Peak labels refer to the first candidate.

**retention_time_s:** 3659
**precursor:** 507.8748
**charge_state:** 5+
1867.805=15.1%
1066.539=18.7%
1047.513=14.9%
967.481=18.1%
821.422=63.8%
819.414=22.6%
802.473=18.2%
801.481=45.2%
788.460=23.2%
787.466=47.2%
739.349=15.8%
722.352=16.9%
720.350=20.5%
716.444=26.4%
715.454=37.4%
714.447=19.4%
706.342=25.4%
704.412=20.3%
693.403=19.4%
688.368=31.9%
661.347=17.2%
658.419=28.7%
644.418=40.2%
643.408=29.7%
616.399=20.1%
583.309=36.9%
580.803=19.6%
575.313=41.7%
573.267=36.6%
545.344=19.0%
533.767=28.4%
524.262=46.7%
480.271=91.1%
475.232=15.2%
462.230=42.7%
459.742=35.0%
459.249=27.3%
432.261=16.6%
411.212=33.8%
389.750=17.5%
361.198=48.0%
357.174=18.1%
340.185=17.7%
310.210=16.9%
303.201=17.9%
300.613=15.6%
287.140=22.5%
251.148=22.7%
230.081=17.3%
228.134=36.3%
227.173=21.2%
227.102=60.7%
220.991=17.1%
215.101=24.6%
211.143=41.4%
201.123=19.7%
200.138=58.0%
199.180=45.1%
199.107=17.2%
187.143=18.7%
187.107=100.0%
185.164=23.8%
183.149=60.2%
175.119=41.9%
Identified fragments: 967.481 [y(8)], 1066.539 [y(9) +V], 533.767 [y(9) 2+], 583.309 [y(10) 2+ +V], 688.368 [y(12) 2+ +PL], 459.249 [y(12) 3+], 722.352 [b(6)], 821.422 [b(7) +V], 411.212 [b(7) 2+], 459.742 [b(8) 2+ +P], 1047.513 [b(9) +E], 524.262 [b(9) 2+], 580.803 [b(10) 2+ +L], 475.232 [y(8)-H2O 2+], 575.313 [b(5)-H2O], 310.210 [internal PLV], 340.185 [internal PEL]
Match: GHRIEEVPELPLVVEDKVEGYK
Estimated confidence: probable, 90%
Alternative assignments: none
Modified residues: none; Monoisotopic mass: 2534.3381 Da; Explained intensity: 25%; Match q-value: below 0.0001; Protein's organism: Homo sapiens

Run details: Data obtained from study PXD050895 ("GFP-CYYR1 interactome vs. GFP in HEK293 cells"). Sample origin: Homo sapiens. Experimental condition: strain: HEK293; material: cell lysate; extract: GFP-Trap affinity pull-down. Digested with trypsin. Precursors were fragmented using HCD; instrument: Q Exactive HF-X.